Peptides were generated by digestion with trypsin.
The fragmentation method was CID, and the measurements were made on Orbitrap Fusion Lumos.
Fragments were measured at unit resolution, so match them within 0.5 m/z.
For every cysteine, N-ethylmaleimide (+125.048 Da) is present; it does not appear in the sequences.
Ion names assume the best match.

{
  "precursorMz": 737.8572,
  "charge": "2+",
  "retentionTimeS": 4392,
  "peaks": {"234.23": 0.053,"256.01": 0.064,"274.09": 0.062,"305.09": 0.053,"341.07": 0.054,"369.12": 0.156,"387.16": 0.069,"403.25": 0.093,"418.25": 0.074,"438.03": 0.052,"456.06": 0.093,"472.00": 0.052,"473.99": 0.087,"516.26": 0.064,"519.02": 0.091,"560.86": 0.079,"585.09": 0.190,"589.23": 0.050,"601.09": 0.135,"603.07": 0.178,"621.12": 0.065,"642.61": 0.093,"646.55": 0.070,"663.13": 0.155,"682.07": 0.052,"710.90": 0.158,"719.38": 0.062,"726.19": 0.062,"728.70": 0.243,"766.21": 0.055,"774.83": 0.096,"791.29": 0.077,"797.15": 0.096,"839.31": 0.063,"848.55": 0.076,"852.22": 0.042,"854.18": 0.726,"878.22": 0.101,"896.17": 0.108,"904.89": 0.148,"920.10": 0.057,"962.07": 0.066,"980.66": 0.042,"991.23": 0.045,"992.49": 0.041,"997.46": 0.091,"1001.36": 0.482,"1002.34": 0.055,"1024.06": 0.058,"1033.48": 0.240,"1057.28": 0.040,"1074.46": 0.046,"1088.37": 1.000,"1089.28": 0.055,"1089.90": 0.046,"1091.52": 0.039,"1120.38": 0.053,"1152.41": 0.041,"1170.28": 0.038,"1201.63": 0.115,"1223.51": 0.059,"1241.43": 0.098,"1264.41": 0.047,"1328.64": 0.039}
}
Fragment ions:
305.09 → y3
418.25 → y4
519.02 → y5
682.07 → y6
797.15 → y7
854.18 → y8
1001.36 → y9
1088.37 → y10
1201.63 → y11
601.09 → y11²⁺
274.09 → b3
387.16 → b4
473.99 → b5
621.12 → b6
1057.28 → b10
1170.28 → b11
1241.43 → b12
642.61 → y12-H2O²⁺
256.01 → b3-H2O
369.12 → b4-H2O
456.06 → b5-H2O
603.07 → b6-H2O
1152.41 → b11-H2O
1223.51 → b12-H2O
728.70 → parent-H2O²⁺
1002.34 → y9 M+1
1089.28 → y10 M+1
Proposed sequence: DGTISFGDYTLASK (secure)
Mods: none
Chemical formula: C65H99N15O24
Intensity explained: 60%
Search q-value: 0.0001
Observed mass: 1473.700 Da
Residues whose order the peaks leave open: D1-T3, S13-K14